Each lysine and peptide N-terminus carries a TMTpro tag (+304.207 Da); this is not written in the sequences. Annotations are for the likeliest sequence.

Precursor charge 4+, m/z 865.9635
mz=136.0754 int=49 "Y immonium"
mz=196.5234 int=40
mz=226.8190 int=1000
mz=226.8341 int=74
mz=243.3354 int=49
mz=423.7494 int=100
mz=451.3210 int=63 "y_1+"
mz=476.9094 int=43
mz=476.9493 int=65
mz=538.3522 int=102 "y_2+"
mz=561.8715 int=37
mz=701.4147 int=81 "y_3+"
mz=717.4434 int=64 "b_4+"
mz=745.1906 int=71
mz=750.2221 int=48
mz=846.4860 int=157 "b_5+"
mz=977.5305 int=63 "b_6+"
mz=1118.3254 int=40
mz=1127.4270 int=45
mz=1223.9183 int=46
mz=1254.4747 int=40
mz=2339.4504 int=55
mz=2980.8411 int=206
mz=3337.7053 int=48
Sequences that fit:
#1 GLIEEMASAYEDPKEVIEFYSK: highly likely, 90%
Mods: only the fixed ones | Formula: C139[13C]21H249N27[15N]6O48S | Matched intensity: 22% | Backbone bonds with an ion: 6 of 21 | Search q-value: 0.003 | Stretches of unproven order: G1-E4, A7-F19

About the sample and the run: Digestion enzyme: trypsin. Instrument: Orbitrap Fusion Lumos.